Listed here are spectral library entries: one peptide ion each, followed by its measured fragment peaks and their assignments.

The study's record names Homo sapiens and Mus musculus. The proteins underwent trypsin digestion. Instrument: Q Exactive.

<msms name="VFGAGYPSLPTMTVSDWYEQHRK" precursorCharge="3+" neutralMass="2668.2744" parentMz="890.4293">
<peak_mz>185.092 186.087 193.097 205.097 219.149 247.144 276.134 280.165 298.176 303.214 304.165 321.155 333.155 337.190 347.207 349.150 365.185 375.202 387.205 404.229 420.225 422.207 423.203 432.225 440.274 448.219 451.195 468.224 493.243 496.215 522.271 550.264 567.292 568.320 577.275 595.288 692.341 697.377 732.325 734.866 735.369 860.439 880.420 880.909 941.390 945.963 965.450 974.462 989.479 1029.001 1029.495 1038.007 1046.516 1119.540 1148.050 1161.545 1212.080 1213.556 1248.577 1347.646 1448.696 1579.726 1680.784 1777.836</peak_mz>
<rel_int>11 4 5 5 41 20 5 14 8 5 33 17 7 6 6 10 5 6 6 9 5 4 4 6 6 8 7 19 8 13 5 11 23 7 5 11 6 8 4 8 29 8 6 6 5 11 4 6 8 10 17 100 19 7 9 7 14 4 21 9 13 5 4 31</rel_int>
<annotation>"int. PS" "int. GAG" "" "int. FG" "a2" "b2" "int. FGA" "int. PSL-H2O" "int. PSL" "y2" "b3" "" "int. FGAG" "" "a4" "int. GAGY" "" "b4" "" "a5" "" "y6-NH3++" "" "b5" "y3" "" "" "" "" "" "" "" "a6" "" "b6-H2O" "b6" "b7" "y5" "" "" "" "y6" "y14-H2O++" "y14-NH3++" "" "y15++" "" "" "y16++" "y17-H2O++" "y7-NH3" "y17++" "y7" "y18++" "y19++" "y8" "y21++" "" "y9" "y10" "y11" "y12" "y13" "y14"</annotation>
</msms>
Confidence: 99%